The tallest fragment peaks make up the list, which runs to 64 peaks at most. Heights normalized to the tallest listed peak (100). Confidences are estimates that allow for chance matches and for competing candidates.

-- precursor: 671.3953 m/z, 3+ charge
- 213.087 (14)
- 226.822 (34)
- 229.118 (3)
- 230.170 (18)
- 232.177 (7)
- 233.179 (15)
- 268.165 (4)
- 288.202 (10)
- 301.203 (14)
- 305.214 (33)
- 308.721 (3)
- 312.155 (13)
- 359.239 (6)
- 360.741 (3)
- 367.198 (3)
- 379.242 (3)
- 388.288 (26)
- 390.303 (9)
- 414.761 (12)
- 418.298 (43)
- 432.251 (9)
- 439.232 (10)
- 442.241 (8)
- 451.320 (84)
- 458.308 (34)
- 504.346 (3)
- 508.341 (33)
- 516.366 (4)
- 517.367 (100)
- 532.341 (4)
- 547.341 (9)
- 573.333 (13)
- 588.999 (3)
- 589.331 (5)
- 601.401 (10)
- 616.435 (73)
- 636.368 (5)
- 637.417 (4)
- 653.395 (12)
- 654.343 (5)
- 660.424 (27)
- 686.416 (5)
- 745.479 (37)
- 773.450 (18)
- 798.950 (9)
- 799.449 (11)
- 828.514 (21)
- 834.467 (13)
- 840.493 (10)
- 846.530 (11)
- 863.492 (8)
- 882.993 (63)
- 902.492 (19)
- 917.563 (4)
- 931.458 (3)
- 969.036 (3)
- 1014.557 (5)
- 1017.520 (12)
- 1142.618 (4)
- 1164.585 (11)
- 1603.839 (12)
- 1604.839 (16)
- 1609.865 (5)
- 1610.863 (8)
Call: (tmtpro)-EILPIGASSPIQVDIR (0.90)
Calculated mass: 2011.1638 Da | Explained intensity: 10% | Cleavages seen: 6 of 15 | Neutral mass: 2011.164 Da | Stretches of unproven order: E1-I2, P4-I5, G6-A7, P10-D14, I15-R16
Identified fragments: {"288.202": "y2", "840.493": "y7", "1014.557": "y9", "1142.618": "y11", "547.341": "b2", "660.424": "b3", "305.214": "whole tag"}
Probably mixed in: (tmtpro)-LVVETAPAK(tmtpro)FDESIDVALR [z=4] - y3 359.239, y4 458.308, b2 517.367, y5 573.333, b3 616.435, y6 686.416, b4 745.479, y7 773.450, b5 846.530, y8 902.492, b6 917.563, y9 1017.520, y10 1164.585

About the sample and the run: Protease used: trypsin. Measurements were performed with Orbitrap Fusion Lumos as the instrument.